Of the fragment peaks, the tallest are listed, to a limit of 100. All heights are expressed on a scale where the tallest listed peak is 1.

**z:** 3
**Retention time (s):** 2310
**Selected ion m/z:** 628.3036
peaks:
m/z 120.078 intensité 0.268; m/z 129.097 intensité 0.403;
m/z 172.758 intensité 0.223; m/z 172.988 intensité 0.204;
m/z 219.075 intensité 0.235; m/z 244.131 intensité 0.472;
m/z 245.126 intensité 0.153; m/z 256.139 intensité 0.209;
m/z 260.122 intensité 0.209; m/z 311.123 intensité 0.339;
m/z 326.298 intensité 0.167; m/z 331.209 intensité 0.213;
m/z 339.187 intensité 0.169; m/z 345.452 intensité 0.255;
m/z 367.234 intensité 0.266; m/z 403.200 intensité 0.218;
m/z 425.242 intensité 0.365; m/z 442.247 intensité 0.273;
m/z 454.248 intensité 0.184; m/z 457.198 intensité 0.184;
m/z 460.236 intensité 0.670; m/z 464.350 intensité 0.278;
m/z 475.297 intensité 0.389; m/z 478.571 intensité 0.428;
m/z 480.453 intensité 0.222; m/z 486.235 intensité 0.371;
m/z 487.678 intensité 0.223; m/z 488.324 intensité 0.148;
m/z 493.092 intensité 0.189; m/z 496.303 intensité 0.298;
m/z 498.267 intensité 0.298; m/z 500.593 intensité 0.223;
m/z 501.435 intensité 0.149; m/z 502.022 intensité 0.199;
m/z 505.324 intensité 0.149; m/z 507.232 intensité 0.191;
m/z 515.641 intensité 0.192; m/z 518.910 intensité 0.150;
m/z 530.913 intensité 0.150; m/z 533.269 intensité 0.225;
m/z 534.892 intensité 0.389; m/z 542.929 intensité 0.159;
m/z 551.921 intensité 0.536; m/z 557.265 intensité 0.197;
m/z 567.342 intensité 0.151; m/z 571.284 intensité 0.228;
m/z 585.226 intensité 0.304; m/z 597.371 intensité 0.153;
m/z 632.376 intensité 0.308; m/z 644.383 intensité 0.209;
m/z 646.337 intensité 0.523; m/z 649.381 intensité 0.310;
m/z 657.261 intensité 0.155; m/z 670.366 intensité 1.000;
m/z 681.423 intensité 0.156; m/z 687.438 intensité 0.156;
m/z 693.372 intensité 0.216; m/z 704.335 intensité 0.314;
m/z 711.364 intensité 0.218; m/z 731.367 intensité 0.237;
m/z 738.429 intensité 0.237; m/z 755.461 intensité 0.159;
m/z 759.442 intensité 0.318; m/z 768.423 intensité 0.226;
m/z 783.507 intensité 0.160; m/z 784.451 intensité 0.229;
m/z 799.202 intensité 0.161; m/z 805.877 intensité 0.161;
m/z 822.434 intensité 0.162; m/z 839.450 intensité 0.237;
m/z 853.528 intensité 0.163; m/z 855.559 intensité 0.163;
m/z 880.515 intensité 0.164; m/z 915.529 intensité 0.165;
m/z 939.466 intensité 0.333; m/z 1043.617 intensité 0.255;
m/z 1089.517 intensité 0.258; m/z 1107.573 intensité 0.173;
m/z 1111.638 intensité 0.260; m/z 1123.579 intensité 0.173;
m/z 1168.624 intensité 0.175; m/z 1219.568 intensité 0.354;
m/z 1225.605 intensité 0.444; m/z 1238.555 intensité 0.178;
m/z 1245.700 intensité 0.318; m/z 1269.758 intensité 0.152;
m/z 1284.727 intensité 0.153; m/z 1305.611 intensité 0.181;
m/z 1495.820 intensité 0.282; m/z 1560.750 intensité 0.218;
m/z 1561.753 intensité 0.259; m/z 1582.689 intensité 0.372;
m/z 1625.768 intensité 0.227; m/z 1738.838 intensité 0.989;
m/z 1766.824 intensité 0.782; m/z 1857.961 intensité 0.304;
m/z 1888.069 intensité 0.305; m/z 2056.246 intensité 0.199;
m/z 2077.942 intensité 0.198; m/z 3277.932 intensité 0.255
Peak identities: no assignments
Putative peptide: no peptide assigned

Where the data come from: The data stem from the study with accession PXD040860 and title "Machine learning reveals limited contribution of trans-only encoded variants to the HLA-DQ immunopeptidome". The sample material stems from Homo sapiens. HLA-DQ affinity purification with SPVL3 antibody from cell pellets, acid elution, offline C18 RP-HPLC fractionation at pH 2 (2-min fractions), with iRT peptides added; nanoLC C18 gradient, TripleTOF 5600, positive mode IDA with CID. Sample details: run type: fraction series; strain: IHW09023; material: HLA-homozygous B lymphoblastoid cells; medium: RPMI with 15% fetal bovine serum and sodium pyruvate; extract: HLA-DQ-bound peptides (SPVL3 antibody affinity eluate); fraction: RP-HPLC fraction 27. Was there a digestion step? No, the peptides were measured without protease treatment. Acquired on TripleTOF 5600.